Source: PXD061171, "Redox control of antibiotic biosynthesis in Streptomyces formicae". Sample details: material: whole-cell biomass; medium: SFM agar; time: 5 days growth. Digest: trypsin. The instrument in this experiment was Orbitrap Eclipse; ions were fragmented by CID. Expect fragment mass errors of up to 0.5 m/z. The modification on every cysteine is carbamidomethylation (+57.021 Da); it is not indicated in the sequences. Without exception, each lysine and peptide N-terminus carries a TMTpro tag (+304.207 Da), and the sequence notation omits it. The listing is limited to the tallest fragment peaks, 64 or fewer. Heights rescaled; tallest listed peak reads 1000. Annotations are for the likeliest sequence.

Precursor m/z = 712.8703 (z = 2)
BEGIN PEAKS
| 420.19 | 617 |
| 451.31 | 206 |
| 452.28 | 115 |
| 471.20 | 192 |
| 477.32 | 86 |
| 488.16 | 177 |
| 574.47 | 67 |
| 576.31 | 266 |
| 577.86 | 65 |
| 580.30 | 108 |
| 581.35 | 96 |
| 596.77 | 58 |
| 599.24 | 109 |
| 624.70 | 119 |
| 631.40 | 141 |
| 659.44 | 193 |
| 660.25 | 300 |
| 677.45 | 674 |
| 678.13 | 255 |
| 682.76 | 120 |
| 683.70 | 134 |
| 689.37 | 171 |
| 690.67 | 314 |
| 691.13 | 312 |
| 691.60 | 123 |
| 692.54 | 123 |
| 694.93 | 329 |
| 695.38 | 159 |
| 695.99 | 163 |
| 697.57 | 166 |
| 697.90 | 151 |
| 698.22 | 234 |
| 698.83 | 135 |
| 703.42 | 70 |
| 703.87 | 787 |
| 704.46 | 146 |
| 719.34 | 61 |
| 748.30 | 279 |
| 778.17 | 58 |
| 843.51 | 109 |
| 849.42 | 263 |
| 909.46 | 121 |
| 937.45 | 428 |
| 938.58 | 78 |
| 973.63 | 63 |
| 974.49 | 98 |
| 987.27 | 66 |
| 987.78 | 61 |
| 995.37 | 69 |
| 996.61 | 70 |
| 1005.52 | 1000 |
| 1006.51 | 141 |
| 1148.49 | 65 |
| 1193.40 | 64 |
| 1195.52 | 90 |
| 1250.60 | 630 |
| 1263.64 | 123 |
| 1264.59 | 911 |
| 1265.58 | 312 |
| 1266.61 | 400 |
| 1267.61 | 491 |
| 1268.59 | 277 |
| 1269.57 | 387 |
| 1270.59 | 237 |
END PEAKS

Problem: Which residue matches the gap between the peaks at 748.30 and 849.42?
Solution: Spacing 101.12 -> threonine (T), residue mass 101.05.

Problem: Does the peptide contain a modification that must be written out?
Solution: No.

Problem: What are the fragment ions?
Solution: 420.19 -> b1; 471.20 -> y4-NH3; 477.32 -> b2; 488.16 -> y4; 576.31 -> b3; 659.44 -> b4-H2O; 677.45 -> b4; 703.87 -> precursor-H2O²⁺; 748.30 -> y6; 849.42 -> y7; 909.46 -> a6; 937.45 -> b6; 938.58 -> b6 13C; 1005.52 -> y9; 1006.51 -> y9 13C; 1250.60 -> b9

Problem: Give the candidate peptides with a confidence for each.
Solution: DGVTPYPTDR
Assignment confidence: high

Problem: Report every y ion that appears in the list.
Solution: y4, y6, y7 and y9.

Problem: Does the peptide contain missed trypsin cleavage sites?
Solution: There are none.

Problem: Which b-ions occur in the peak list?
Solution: b1, b2, b3, b4, b6 and b9.

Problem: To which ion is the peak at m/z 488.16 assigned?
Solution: The peak at m/z 488.16 is y4: the last 4 residues (PTDR), charge 1+.